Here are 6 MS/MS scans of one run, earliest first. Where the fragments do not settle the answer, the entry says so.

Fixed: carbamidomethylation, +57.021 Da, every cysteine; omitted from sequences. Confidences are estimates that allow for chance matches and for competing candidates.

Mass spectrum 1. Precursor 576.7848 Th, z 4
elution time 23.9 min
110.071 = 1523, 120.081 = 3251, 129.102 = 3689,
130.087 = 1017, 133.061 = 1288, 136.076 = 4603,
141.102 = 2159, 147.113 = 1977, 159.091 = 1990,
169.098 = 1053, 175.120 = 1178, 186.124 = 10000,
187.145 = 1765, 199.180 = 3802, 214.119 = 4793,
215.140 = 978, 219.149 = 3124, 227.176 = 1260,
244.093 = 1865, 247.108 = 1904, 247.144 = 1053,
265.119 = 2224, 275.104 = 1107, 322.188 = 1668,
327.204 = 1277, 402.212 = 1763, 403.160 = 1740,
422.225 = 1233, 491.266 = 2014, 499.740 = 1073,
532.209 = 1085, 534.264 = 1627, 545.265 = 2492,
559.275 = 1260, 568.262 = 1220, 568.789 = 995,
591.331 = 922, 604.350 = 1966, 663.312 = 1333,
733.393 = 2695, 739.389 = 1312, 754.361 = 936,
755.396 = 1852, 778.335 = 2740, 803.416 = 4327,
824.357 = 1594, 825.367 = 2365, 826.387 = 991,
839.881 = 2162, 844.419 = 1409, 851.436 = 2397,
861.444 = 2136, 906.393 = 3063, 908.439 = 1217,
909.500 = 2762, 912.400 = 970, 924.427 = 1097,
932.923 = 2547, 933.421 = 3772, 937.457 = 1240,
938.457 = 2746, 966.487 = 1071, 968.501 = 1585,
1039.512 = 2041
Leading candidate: unidentified

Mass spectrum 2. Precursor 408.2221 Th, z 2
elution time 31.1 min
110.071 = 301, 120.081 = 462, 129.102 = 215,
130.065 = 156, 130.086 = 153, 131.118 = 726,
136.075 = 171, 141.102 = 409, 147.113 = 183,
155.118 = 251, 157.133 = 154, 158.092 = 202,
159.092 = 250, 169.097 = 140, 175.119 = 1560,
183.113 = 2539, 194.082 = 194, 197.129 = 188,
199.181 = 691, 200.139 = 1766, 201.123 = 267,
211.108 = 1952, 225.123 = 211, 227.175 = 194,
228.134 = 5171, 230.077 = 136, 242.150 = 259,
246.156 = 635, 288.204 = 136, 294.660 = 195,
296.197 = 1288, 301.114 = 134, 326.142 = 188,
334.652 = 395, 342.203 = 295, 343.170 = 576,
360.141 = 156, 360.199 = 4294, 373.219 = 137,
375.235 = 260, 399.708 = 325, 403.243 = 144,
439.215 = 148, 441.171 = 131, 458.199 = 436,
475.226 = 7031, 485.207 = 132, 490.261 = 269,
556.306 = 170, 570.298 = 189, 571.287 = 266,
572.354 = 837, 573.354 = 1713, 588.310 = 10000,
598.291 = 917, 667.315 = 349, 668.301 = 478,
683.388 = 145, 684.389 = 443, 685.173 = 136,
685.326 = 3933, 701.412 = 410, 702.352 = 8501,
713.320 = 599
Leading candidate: not identified

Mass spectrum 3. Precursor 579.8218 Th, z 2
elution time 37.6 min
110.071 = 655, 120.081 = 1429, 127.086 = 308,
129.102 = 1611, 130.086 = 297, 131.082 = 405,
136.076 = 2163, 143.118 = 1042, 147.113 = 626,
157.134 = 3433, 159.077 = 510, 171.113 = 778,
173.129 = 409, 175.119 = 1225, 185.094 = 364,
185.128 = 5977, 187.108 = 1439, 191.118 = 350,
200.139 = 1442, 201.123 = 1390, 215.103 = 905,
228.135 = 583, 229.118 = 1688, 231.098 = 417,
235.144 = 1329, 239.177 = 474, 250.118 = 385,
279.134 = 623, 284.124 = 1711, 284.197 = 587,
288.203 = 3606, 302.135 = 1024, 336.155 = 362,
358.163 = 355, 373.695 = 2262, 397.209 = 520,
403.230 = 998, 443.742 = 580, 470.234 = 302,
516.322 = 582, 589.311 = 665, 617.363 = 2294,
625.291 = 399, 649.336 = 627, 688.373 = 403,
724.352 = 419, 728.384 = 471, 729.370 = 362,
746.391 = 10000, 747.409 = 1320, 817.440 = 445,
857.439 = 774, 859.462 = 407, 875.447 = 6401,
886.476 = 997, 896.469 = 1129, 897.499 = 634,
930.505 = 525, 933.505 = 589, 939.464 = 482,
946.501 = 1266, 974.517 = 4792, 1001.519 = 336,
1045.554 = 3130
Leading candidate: LVAETSAGVQAL
Estimated confidence: 30%
Other possibilities: LDLAGLNWTR 10%; something else 60%
Annotated peaks, assuming the first: 185.13 = y2-H2O, 228.14 = internal-AGV, 284.12 = internal-AET-H2O, 284.20 = b3, 302.14 = internal-AET, 728.38 = y8-H2O, 729.37 = b8, 746.39 = y8, 857.44 = y9-H2O, 875.45 = y9, 939.46 = b10-NH3, 946.50 = y10, 1045.55 = y11

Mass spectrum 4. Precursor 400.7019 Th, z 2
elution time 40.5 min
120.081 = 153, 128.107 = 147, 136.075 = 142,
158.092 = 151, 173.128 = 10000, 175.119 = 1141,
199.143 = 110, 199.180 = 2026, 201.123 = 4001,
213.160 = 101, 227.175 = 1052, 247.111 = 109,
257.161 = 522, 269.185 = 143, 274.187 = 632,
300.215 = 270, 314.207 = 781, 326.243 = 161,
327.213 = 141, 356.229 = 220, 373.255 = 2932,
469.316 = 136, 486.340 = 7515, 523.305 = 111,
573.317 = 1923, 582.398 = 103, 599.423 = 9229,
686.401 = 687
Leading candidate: not identified

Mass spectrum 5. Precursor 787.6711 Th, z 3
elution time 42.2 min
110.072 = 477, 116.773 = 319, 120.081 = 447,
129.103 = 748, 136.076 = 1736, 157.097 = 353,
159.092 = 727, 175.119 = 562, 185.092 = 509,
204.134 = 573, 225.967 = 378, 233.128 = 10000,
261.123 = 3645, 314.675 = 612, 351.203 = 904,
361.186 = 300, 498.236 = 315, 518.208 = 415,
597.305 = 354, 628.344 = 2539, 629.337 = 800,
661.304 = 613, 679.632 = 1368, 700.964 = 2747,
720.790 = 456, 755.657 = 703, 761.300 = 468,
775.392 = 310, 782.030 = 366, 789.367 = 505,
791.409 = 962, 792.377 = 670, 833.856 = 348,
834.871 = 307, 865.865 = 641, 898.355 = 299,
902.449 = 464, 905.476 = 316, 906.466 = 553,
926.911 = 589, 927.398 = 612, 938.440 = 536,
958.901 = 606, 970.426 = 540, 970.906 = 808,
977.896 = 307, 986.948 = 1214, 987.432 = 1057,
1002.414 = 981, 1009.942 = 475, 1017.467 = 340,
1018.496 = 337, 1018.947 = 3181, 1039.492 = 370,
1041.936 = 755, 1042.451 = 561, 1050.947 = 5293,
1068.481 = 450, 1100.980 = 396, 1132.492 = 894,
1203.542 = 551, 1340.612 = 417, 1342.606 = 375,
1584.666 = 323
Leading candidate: no peptide assigned

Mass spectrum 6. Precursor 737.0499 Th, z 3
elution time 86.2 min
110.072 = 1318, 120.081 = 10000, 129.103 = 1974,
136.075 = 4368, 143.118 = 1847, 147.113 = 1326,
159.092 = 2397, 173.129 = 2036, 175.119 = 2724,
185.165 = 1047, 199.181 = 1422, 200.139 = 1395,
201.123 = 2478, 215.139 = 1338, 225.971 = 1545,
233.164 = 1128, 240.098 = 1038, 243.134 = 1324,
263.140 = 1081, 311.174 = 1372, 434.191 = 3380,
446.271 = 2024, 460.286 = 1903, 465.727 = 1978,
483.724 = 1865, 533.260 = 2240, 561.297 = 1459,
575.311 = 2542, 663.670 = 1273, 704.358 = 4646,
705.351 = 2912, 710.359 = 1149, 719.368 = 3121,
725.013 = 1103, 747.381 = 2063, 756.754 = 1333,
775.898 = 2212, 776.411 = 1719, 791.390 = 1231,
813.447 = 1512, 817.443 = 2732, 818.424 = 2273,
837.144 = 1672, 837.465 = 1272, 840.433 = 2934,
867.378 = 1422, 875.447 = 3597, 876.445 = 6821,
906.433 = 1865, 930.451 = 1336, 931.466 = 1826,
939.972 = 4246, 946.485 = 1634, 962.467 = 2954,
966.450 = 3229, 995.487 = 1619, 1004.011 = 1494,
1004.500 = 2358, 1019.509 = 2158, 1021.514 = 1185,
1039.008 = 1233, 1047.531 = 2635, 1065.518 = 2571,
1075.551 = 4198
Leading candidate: none found
Several fragments fit a peptide of similar m/z: GHSHFVSDVVISSDGQFALSGAWDGTLR (4+), giving 175.12 = y1, 446.27 = y4, 561.30 = y5, 747.38 = y6, 867.38 = b8, 962.47 = y9, 1065.52 = b10, 1075.55 = y10

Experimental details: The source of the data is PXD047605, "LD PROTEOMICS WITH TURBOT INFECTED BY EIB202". Biological source: Scophthalmus maximus. Experimental condition: material: liver lipid droplets; time: 48 hours post-injection; treatment: PBS injection (control). Enzymatic digestion was performed using trypsin. Acquisition details: instrument Q Exactive HF, fragmentation HCD.